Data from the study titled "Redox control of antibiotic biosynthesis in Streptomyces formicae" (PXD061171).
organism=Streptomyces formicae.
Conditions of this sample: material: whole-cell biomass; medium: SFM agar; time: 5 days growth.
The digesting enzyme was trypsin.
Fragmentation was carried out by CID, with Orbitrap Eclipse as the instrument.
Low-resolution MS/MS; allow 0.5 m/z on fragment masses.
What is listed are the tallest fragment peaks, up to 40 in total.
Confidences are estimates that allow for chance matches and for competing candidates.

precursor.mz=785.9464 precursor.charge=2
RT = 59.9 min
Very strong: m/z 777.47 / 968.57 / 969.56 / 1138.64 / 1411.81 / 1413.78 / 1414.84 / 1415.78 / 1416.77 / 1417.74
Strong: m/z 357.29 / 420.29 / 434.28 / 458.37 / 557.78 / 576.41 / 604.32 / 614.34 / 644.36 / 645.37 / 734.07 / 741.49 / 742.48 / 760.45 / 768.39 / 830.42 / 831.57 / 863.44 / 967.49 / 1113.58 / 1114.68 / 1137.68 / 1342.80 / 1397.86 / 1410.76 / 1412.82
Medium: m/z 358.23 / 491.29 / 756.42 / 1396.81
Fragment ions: 458.37 = y4; 644.36 = y6; 830.42 = y8; 967.49 = y9; 1137.68 = y11; 434.28 = b1; 491.29 = b2; 604.32 = b3; 741.49 = b4; 1113.58 = b8; 1396.81 = b11; 576.41 = a3
Ranking:
1) (+304.21)-EGIHSVGELVAR - high, 99%
PTMs: a TMTpro tag on the N-terminus | Molecular formula: C62[13C]7H116N18[15N]2O21 | Monoisotopic mass: 1569.8799 Da | Share of listed intensity explained: 19% | Backbone bonds with an ion: 7 of 11 | From protein: DNA-directed RNA polymerase subunit alpha (rpoA, A0A291QDG2) | Position in protein: 267-278 | Species: Streptomyces formicae | Neutral mass: 1569.878 Da